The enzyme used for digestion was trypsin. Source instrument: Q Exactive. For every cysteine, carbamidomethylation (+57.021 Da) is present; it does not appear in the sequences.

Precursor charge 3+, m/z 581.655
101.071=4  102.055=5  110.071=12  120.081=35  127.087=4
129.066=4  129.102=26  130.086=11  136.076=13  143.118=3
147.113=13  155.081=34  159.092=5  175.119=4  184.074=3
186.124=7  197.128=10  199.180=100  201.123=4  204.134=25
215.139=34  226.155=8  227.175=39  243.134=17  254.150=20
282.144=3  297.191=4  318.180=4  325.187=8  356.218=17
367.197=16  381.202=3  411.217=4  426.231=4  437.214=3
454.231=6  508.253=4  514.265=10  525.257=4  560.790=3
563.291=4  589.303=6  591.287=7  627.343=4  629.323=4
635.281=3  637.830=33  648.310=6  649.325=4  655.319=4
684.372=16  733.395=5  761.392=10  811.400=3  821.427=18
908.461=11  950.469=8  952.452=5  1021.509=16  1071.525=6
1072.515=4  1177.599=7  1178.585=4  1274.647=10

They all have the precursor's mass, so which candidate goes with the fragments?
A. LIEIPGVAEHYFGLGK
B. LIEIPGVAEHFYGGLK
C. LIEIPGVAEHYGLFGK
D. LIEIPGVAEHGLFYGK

Answer: D

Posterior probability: 99%
Explained peaks: 102.055 (immonium E), 110.071 (immonium H), 120.081 (immonium F), 127.087 (internal PG-CO), 129.102 (y1-H2O+), 130.086 (y1-NH3+), 136.076 (immonium Y), 147.113 (y1+), 155.081 (internal PG), 186.124 (y2-H2O+), 199.180 (a2+), 204.134 (y2+), 215.139 (internal IE-CO), 227.175 (b2+), 243.134 (internal IE), 254.150 (internal PGV), 318.180 (internal GLF), 325.187 (internal PGVA), 356.218 (b3+), 367.197 (y3+), 411.217 (y7++), 437.214 (internal VAEH), 454.231 (internal PGVAE), 514.265 (y4+), 560.790 (y10++), 589.303 (y11++), 591.287 (internal PGVAEH), 627.343 (y5+), 629.323 (y12-NH3++), 637.830 (y12++), 684.372 (y6+), 821.427 (y7+), 950.469 (y8+), 1021.509 (y9+), 1177.599 (y11+), 1274.647 (y12+)